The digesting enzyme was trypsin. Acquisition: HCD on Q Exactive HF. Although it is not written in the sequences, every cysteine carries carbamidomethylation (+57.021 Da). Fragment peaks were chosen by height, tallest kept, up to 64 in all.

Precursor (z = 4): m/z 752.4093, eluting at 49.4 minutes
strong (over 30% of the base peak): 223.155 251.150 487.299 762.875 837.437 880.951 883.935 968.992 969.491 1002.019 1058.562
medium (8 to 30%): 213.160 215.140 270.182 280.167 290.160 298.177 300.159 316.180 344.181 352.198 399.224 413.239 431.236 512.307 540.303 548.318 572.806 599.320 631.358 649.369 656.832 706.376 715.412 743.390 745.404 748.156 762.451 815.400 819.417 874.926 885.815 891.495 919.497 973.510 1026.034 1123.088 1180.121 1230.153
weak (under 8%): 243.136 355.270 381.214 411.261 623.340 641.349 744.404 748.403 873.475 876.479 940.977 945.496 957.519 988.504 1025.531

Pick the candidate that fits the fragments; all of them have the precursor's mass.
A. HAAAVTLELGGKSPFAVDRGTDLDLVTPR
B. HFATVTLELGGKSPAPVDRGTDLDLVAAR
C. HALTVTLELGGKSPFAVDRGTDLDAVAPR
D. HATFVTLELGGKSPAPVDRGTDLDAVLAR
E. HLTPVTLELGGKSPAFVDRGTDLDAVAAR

E, HLTPVTLELGGKSPAFVDRGTDLDAVAAR. The number of matched b and y ions is 0 for A, 0 for B, 1 for C, 0 for D and 19 for E.

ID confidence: confident, 99%
Matched peaks:
251.150,b2
223.155,a2
1002.019,y20^2
837.437,y16^2
880.951,y17^2
487.299,y5
1058.562,y21^2
715.412,y7
352.198,b3
431.236,b4-H2O
891.495,b8
631.358,b6-H2O
1123.088,y22^2
885.815,y26^3
649.369,b6
1230.153,y24^2
572.806,y11^2
973.510,y19^2
298.177,internal-TPV
919.497,y27^3
215.140,internal-LT
548.318,b5
540.303,internal-PVTLE
280.167,internal-TPV-H2O
762.451,b7
316.180,b6-H2O^2
399.224,internal-TPVT
748.156,precursor-NH3^4
344.181,internal-TLE
413.239,internal-LELG
748.403,precursor-NH3^4 isotope
873.475,b8-H2O
411.261,internal-LTPV
988.504,y10
243.136,internal-LE